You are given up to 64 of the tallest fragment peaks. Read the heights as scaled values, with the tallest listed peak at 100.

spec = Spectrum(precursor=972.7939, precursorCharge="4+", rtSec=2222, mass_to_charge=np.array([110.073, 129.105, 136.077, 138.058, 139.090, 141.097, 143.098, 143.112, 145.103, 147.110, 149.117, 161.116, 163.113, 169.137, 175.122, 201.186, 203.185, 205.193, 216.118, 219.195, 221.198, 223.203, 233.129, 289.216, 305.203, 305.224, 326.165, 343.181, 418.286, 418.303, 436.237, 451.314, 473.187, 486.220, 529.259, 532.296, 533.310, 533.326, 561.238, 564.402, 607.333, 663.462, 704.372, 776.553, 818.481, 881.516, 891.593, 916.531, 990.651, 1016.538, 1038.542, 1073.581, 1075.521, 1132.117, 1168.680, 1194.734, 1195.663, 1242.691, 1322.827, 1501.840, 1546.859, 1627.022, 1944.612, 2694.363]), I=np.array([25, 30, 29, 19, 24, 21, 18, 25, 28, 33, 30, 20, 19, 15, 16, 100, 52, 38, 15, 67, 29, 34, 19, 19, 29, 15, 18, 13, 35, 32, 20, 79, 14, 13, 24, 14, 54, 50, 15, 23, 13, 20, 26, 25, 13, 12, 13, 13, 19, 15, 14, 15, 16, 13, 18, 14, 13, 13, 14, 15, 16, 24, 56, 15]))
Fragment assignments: 451.314 y1; 533.326 b2; 418.303 b1; 136.077 imm(Y); 704.372 b4; 776.553 y4; 1627.022 y9; 564.402 y2; 663.462 y3; 990.651 y6; 1168.680 b8-NH3; 1546.859 b11; 1016.538 b16²⁺; 1073.581 y14²⁺; 1194.734 y8; 916.531 b6; 486.220 int PVSSD; 891.593 y5
Proposed peptides:
#1 [iTRAQ8plex]-IDGNLVIRPYTPVSSDDDK[iTRAQ8plex]GFVDLVIK[iTRAQ8plex] (confident)
Molecular formula: C155[13C]21H287N42[15N]3O52
Calculated mass: 3887.1812 Da
Error: -8.9 ppm
Explained intensity: 28%
Bonds covered: 15 of 26
Neutral mass: 3887.146 Da
Stretches of unproven order: G3-N4, L5-V6, I7-T11, P12-V13, S14-D16, G20-F21

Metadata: The sample was sourced from Felis catus. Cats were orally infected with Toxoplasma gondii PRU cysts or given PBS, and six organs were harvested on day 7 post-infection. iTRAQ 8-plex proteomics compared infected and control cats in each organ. Recorded for this sample: time: 7 days post-infection. The sample was digested using trypsin. These spectra were measured on TripleTOF 5600.